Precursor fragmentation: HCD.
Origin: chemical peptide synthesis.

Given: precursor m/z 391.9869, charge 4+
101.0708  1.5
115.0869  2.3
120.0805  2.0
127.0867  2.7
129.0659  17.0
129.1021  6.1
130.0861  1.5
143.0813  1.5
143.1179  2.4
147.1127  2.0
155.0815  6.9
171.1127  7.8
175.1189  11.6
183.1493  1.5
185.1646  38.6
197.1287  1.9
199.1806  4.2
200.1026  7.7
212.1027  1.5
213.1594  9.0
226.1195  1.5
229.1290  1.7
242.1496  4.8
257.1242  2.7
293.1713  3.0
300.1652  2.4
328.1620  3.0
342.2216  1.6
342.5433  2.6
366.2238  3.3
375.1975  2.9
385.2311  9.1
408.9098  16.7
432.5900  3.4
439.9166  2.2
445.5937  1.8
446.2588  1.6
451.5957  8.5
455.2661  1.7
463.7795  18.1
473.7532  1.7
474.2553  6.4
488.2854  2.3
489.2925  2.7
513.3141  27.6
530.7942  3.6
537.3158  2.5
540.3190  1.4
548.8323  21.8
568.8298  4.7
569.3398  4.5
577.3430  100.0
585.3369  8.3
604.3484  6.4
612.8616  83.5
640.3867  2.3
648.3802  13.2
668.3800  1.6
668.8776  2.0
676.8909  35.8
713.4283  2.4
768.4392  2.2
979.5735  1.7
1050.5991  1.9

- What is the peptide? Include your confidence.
  VLGAAGAVGRKPLAER - 99%

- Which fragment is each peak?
  m/z 577.3430: y11^2+
m/z 612.8616: y12^2+
m/z 185.1646: a2
m/z 676.8909: y14^2+
m/z 513.3141: y9^2+
m/z 548.8323: y10^2+
m/z 463.7795: y8^2+
m/z 129.0659: int(GA)
m/z 408.9098: y12^3+
m/z 648.3802: y13^2+
m/z 175.1189: y1
m/z 385.2311: y11^3+
m/z 213.1594: b2
m/z 451.5957: y14^3+
m/z 585.3369: y5
m/z 171.1127: int(LG)
m/z 200.1026: int(GAA)
m/z 604.3484: y12-17^2+
m/z 242.1496: int(LGA)
m/z 568.8298: y11-17^2+
m/z 432.5900: y13^3+
m/z 366.2238: y10^3+
m/z 293.1713: y5^2+
m/z 375.1975: y3
m/z 257.1242: int(GAAG)
m/z 489.2925: y15^3+
m/z 342.5433: y9^3+
m/z 713.4283: y6
m/z 143.1179: int(LG-28)
m/z 115.0869: int(AA-28)
m/z 488.2854: y4
m/z 668.8776: y14-17^2+ isotope
m/z 455.2661: y8-17^2+
m/z 668.3800: y14-17^2+
m/z 342.2216: int(GRK)
m/z 143.0813: int(AA)
m/z 101.0708: int(GA-28)
m/z 540.3190: b7